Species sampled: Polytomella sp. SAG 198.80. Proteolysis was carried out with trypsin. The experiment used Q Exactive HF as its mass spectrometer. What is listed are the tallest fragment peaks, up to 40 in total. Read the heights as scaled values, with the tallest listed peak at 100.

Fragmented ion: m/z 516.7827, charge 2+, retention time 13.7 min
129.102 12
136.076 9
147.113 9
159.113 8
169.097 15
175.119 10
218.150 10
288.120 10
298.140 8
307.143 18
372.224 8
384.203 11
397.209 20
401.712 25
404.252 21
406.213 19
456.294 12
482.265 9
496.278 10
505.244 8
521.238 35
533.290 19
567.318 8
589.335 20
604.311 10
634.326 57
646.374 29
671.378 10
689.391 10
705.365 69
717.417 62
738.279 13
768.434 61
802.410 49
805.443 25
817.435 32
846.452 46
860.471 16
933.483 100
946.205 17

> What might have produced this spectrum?
VSEALESVAK
Probability correct: 0.99
Next best: none

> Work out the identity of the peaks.
| m/z | ion |
|---|---|
| 129.102 | y1-H2O |
| 147.113 | y1 |
| 159.113 | a2 |
| 169.097 | b2-H2O |
| 218.150 | y2 |
| 288.120 | int(SEA) |
| 298.140 | b3-H2O |
| 404.252 | y4 |
| 482.265 | b5-H2O |
| 533.290 | y5 |
| 646.374 | y6 |
| 717.417 | y7 |
| 846.452 | y8 |
| 933.483 | y9 |
Likely co-fragmented peptide: ETPAIDVC[Carbamidomethyl]K, charge 2, m/z 516.76; its peaks: y2 307.143, y3 406.213, y4 521.238, y5 634.326, y7 802.410